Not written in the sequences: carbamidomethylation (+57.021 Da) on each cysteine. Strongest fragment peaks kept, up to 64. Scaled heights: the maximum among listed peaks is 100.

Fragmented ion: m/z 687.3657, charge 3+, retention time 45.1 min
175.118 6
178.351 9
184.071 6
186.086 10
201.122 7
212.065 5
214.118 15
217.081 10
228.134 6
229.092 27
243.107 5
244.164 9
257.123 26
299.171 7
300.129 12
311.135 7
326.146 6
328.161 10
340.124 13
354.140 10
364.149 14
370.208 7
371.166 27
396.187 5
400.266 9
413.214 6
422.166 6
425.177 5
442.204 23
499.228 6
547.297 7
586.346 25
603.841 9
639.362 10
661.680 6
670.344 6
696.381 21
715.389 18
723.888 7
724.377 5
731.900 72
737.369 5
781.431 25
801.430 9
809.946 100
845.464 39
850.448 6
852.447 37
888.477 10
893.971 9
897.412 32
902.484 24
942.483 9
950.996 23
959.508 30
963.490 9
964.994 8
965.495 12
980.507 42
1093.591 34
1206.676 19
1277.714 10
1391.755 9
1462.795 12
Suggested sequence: [Carbamyl]-VNNAGVANALIQHEWRPK (85%); something unlisted (15%)
Molecular formula: C90H142N30O26; Calculated mass: 2059.0712 Da; Precursor mass error: +2.0 ppm; Explained intensity: 76%; Backbone bonds with an ion: 16 of 17; Precursor neutral mass: 2059.075 Da; Stretches of unproven order: P17-K18
Marked peaks: [(186.086, "internal NA"), (228.134, "internal AGV"), (229.092, "internal NN"), (243.107, "internal NAG"), (244.164, "y2"), (257.123, "b2"), (299.171, "internal NAL"), (300.129, "internal NNA"), (354.140, "b3-NH3"), (370.208, "internal ANAL"), (371.166, "b3"), (400.266, "y3"), (425.177, "b4-NH3"), (442.204, "b4"), (499.228, "b5"), (547.297, "y8(2+)"), (586.346, "y4"), (603.841, "y9(2+)"), (639.362, "y10(2+)"), (696.381, "y11(2+)"), (715.389, "y5"), (731.900, "y12(2+)"), (781.431, "y13(2+)"), (801.430, "y14-NH3(2+)"), (809.946, "y14(2+)"), (845.464, "y15(2+)"), (852.447, "y6"), (893.971, "y16-NH3(2+)"), (902.484, "y16(2+)"), (950.996, "y17-NH3(2+)"), (959.508, "y17(2+)"), (980.507, "y7"), (1093.591, "y8"), (1206.676, "y9"), (1277.714, "y10"), (1391.755, "y11"), (1462.795, "y12")]

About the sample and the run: The sample analysed here came from Arabidopsis thaliana. Total protein from 11-day-old whole seedlings, chloroform-methanol precipitation, urea lysis, DTT/iodoacetamide, overnight tryptic digestion, C18 desalting; label-free LC-MS/MS on an Orbitrap Fusion Lumos. Sample conditions: material: whole seedlings; time: 11 days old. Cleavage enzyme: trypsin. Mass spectrometer: Orbitrap Fusion Lumos. Fragmentation method: HCD.